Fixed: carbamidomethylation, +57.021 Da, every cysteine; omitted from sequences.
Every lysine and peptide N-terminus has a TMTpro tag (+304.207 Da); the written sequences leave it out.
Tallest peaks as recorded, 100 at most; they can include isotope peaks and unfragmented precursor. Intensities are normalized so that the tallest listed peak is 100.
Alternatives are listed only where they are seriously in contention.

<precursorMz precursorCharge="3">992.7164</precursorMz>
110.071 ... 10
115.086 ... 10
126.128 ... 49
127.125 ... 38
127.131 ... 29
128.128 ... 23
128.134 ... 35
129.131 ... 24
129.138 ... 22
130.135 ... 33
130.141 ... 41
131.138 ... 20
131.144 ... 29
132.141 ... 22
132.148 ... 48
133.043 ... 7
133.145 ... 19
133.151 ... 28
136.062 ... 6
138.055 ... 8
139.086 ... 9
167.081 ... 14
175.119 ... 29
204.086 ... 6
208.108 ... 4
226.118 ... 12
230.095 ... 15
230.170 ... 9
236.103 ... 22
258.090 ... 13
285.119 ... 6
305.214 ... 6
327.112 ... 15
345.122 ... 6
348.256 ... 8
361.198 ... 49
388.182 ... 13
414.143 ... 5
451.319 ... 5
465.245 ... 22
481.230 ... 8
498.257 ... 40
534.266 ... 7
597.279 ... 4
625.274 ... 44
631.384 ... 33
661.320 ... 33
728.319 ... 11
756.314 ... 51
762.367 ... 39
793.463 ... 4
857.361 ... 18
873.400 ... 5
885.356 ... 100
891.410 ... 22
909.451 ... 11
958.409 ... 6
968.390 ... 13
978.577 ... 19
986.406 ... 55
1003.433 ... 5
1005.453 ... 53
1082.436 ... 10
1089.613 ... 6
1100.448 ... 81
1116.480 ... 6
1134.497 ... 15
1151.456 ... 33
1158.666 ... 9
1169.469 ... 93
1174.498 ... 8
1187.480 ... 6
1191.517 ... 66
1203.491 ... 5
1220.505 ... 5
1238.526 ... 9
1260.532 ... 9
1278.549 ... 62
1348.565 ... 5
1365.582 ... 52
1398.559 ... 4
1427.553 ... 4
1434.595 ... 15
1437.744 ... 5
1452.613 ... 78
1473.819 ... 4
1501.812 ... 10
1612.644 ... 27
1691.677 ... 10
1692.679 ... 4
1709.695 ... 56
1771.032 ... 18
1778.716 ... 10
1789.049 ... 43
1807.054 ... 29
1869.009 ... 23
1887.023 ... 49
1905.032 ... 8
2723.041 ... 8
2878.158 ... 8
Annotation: 175.119 [y1]; 361.198 [y2]; 498.257 [y3]; 661.320 [y4]; 762.367 [y5]; 891.410 [y6]; 1005.453 [y7]; 1134.497 [y8]; 1191.517 [y9]; 1278.549 [y10]; 1365.582 [y11]; 1452.613 [y12]; 1612.644 [y13]; 1709.695 [y14]; 465.245 [b1]; 625.274 [b2]; 756.314 [b3]; 885.356 [b4]; 986.406 [b5]; 1100.448 [b6]; 481.230 [y3-NH3]; 873.400 [y6-H2O]; 1116.480 [y8-H2O]; 1174.498 [y9-NH3]; 1260.532 [y10-H2O]; 1348.565 [y11-NH3]; 1434.595 [y12-H2O]; 1691.677 [y14-H2O]; 1778.716 [y15-H3PO4]; 968.390 [b5-H2O]; 1082.436 [b6-H2O]; 1169.469 [b7-H3PO4]; 597.279 [a2]; 728.319 [a3]; 857.361 [a4]; 958.409 [a5]; 230.095 [internal PC-CO]; 258.090 [internal PC]; 327.112 [internal PCS-H2O]; 345.122 [internal PCS]; 110.071 [imm. H]; 133.043 [imm. C(cam)]; 305.214 [cleaved tag]; 126.128 [reporter]; 127.125 [reporter]; 127.131 [reporter]; 128.128 [reporter]; 128.134 [reporter]; 129.131 [reporter]; 129.138 [reporter]; 130.135 [reporter]; 130.141 [reporter]; 131.138 [reporter]; 131.144 [reporter]; 132.141 [reporter]; 132.148 [reporter]; 133.145 [reporter]; 133.151 [reporter]; 1692.679 [y14-H2O 13C]
Putative peptide: CCMETNS[Phospho]PCSSSGENETYHWR [very high, 99%]
PTMs: phosphorylation on S7; Elemental formula: C110[13C]7H176N33[15N]2O46PS4; Monoisotopic mass: 2975.1305 Da; Error: -1.0 ppm; Explained intensity: 78%; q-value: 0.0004; Source protein: Dmx-like 2 (Dmxl2, F1M3W5); Precursor neutral mass: 2975.127 Da

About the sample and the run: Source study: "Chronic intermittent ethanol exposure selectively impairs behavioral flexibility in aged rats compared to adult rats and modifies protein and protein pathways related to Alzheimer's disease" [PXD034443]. The sample was obtained from Rattus norvegicus. Conditions of this sample: material: hippocampus; time: aged (70 weeks old at start); extract: phosphopeptide enrichment; tmt mix: ethanol gavage and water gavage rats; fraction: 4. The peptides result from digestion with trypsin. Spectra from Q Exactive HF.